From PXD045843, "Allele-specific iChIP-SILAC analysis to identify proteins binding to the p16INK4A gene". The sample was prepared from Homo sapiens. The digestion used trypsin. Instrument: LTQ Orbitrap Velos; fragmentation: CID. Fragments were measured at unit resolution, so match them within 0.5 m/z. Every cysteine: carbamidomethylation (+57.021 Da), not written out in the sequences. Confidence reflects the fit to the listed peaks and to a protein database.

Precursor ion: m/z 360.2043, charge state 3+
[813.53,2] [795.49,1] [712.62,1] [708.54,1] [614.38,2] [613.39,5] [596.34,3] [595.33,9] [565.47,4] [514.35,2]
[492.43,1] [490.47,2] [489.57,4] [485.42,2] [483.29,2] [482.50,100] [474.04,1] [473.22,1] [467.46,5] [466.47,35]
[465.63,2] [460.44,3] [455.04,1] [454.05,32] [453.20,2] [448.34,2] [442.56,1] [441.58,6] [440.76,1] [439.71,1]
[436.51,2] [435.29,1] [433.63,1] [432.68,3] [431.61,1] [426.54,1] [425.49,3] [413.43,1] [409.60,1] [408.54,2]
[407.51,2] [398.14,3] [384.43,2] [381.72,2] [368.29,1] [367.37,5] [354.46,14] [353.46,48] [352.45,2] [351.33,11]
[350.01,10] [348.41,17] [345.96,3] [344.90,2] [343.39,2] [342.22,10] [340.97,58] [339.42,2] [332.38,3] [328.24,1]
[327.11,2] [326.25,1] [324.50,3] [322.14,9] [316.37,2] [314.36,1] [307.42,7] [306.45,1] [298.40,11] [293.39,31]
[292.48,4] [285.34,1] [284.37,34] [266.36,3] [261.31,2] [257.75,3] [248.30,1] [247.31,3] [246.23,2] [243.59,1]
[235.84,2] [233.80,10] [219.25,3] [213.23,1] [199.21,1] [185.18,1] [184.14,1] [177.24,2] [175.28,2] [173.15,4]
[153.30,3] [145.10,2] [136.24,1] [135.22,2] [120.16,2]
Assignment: M[Oxidation]AK[Label:13C(6)]FPESIK[Label:13C(6)] [70%] / MAK[Label:13C(6)]FP[Oxidation]ESIK[Label:13C(6)] [10%]
Positional isomers that this scan does not fully resolve.
Interpreted peaks under the best match: y1 (153.30), y2 (266.36), y3 (353.46), y4 (482.50), y8²⁺ (466.47), b2 (219.25), y3 iso1 (354.46)